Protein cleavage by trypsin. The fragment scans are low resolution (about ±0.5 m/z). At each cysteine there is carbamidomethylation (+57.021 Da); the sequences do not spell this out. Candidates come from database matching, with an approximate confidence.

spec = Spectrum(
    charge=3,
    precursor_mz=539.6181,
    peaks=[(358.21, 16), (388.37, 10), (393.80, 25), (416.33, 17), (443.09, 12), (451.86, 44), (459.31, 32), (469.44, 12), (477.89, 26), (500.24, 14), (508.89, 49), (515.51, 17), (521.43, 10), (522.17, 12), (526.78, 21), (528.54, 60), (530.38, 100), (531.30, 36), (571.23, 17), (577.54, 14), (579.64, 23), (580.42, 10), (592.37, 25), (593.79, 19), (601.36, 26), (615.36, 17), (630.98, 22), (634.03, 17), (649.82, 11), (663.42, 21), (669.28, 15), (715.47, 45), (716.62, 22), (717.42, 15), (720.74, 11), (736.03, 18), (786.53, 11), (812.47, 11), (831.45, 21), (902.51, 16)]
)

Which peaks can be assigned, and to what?
y_5: 530.38
b_10++: 508.89
y_7: 715.47
b_9++: 451.86
y_5 13C: 531.30
y_4: 459.31
y_6: 601.36
y_10++: 477.89
y_8++: 393.80
y_7 13C: 716.62
b_8: 831.45
b_15++: 736.03
b_13++: 615.36
b_8++: 416.33
y_7++: 358.21
b_9: 902.51
y_8: 786.53
y_3: 388.37

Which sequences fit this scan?
1) AKGYQDPAANAAAIQK: high, 99%

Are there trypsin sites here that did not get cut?
Number missed: 1, directly after K2.